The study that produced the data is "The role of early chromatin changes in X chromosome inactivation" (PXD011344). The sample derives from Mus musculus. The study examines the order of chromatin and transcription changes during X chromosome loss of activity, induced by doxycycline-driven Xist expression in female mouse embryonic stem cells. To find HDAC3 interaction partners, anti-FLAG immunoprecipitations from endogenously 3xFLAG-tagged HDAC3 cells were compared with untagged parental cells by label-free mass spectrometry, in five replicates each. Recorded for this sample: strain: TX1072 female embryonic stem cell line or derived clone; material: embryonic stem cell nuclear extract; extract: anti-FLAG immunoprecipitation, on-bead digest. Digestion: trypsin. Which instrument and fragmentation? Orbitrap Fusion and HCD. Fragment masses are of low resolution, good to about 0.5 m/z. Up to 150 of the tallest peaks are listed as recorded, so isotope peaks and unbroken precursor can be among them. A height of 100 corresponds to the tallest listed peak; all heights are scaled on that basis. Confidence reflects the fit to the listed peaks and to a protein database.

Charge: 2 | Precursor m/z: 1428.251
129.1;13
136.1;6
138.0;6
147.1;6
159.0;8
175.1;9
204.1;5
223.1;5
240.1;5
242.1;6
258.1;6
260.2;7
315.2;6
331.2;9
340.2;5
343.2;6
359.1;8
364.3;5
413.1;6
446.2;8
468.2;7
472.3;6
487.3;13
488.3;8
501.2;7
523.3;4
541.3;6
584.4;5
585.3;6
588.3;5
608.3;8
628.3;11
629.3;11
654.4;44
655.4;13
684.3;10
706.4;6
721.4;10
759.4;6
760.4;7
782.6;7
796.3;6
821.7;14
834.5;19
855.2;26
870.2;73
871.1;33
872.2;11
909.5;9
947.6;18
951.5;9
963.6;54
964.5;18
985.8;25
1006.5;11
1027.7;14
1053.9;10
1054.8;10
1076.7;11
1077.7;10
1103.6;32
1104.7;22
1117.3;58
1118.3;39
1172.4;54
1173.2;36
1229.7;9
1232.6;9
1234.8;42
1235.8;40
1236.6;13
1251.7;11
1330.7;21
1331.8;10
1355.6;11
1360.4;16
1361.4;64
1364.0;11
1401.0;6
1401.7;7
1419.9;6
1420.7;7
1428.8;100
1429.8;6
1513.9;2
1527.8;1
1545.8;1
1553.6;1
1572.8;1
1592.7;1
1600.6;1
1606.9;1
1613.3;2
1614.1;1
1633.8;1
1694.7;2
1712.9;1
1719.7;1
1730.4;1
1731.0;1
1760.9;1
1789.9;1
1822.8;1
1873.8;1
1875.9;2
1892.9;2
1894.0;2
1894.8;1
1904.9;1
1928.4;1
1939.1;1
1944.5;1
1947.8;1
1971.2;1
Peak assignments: 963.6 (y(9)) | 654.4 (y(6)) | 1330.7 (y(13)) | 834.5 (b(7)) | 964.5 (y(9) M+1) | 947.6 (b(8)) | 655.4 (y(6) M+1) | 129.1 (y(1)-H2O) | 1076.7 (b(9)) | 721.4 (b(6)) | 1331.8 (y(13) M+1) | 608.3 (b(5)) | 315.2 (y(3)) | 147.1 (y(1)) | 223.1 (a(2)) | 364.3 (b(3)) | 1892.9 (b(17)) | 1894.0 (b(17) M+1) | 1875.9 (b(17)-NH3)
Sequence: HLIEDLIIESSKFPAAQPPDPNQPAK (prob. 90%)
Modifications: none | Elemental formula: C129H203N33O40 | Explained intensity: 19% | Bond coverage: 11 of 25 | Protein: Dematin (Dmtn, Q9WV69) | Location: 161-186 | Organism: Mus musculus | Measured neutral mass: 2854.487 Da